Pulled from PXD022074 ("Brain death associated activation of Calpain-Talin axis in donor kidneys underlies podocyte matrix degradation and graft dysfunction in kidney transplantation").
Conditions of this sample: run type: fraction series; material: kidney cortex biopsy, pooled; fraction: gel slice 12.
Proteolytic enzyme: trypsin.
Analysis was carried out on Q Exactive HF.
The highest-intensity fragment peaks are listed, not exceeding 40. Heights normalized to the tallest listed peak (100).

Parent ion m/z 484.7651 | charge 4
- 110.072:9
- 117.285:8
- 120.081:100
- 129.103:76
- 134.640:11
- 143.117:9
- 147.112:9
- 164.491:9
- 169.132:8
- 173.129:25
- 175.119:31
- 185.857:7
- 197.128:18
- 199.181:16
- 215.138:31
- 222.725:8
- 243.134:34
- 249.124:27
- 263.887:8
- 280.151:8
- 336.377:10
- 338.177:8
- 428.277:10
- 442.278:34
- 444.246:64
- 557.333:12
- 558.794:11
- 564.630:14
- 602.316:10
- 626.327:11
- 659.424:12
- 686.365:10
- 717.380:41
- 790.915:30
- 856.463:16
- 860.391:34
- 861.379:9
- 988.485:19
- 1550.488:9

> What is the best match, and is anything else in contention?
ILEFFGLKKEEC[Carbamidomethyl]PAVR [0.98]

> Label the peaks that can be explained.
F immonium 120.081, y(12)++ 717.380, y(7) 860.391, y(4) 442.278, y(1) 175.119, y(13)++ 790.915, y(8) 988.485, a(2) 199.181, y(9)++ 558.794